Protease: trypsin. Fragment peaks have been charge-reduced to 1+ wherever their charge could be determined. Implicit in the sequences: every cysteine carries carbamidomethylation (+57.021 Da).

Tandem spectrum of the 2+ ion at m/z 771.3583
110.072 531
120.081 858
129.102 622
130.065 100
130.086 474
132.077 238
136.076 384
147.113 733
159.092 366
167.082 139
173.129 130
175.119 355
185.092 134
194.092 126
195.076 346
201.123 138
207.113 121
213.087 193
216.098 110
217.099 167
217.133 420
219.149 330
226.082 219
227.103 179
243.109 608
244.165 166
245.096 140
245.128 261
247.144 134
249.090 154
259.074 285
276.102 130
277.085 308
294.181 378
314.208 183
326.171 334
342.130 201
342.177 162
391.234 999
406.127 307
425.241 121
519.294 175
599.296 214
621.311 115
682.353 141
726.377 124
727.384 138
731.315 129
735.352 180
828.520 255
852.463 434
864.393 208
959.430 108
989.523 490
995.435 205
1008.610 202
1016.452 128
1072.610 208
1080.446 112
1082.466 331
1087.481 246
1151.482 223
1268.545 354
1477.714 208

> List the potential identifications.
M[+15.9949]EEFHGLYGAPFK
How sure: 99%

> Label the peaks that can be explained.
mz,ion
110.072,H immonium
120.081,F immonium
129.102,y1-H2O
130.086,y1-NH3
136.076,Y immonium
147.113,y1
213.087,b2-CH4SO
217.133,PF-CO internal
245.128,PF internal
249.090,a2
259.074,b2-H2O
277.085,b2
294.181,y2
342.130,b3-CH4SO
391.234,y3
406.127,b3
519.294,y5
682.353,y6
852.463,y8
959.430,b8-CH4SO
989.523,y9
1016.452,b9-CH4SO
1080.446,b9
1087.481,b10-CH4SO
1151.482,b10

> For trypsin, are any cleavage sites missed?
No missed cleavages.

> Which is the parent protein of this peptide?
Trifunctional enzyme subunit alpha, mitochondrial (SFRICE_012234, A0A2H1WAM2, Spodoptera frugiperda), residues 1167 to 1179; number of other genes with the same peptide: 1.